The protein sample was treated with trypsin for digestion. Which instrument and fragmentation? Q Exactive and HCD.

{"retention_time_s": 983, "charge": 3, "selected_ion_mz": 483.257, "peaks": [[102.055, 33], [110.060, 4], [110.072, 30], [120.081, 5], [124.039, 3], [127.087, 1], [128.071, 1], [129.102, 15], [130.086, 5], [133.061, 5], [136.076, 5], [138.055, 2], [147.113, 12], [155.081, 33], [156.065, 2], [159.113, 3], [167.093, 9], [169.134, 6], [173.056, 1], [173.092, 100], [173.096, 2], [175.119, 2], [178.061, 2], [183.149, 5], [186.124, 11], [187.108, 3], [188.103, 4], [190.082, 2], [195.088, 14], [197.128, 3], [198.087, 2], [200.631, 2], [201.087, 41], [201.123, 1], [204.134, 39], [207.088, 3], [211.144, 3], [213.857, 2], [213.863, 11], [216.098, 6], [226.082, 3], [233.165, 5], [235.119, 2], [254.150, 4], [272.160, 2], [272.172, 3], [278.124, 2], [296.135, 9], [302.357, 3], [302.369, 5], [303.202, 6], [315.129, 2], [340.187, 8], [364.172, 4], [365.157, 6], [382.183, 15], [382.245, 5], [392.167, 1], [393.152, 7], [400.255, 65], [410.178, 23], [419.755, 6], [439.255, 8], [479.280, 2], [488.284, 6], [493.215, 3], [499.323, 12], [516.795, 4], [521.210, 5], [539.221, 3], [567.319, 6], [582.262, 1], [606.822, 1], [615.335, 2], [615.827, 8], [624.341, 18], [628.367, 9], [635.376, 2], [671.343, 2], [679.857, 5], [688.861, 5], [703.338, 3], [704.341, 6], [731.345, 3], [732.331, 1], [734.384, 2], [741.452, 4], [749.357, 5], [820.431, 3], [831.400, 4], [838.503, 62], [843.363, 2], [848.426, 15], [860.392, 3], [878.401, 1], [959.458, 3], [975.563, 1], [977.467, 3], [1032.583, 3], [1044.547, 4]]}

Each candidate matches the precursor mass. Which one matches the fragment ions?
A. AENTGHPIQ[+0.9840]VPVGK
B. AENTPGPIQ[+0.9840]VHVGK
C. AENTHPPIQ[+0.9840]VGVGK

The answer is A. Matches among the b and y ions: 19 for A, 10 for B and 10 for C.

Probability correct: 99%
Fragment assignments: imm. E at 102.055, imm. H at 110.072, y1-H2O at 129.102, y1-NH3 at 130.086, y1 at 147.113, int GH-CO at 167.093, int VP-CO at 169.134, a2 at 173.092, int PI-CO at 183.149, y2-H2O at 186.124, y2-NH3 at 187.108, int NT-CO at 188.103, int GH at 195.088, int VP at 197.128, int NT-H2O at 198.087, y4++ at 200.631, b2 at 201.087, y2 at 204.134, int PI at 211.144, int NT at 216.098, int HP at 235.119, int PVG at 254.150, int TGH-H2O at 278.124, int TGH at 296.135, y3 at 303.202, b3 at 315.129, int PIQ[+0.9840] at 340.187, y4-H2O at 382.245, y4 at 400.255, int NTGH at 410.178, y8++ at 419.755, int PIQ[+0.9840]V at 439.255, y9++ at 488.284, y5 at 499.323, y10++ at 516.795, y11++ at 567.319, y12-H2O++ at 615.335, y12-NH3++ at 615.827, y12++ at 624.341, y6 at 628.367, int PIQ[+0.9840]VPV at 635.376, y13-H2O++ at 679.857, y13++ at 688.861, y7 at 741.452, y8 at 838.503, y9 at 975.563, y10 at 1032.583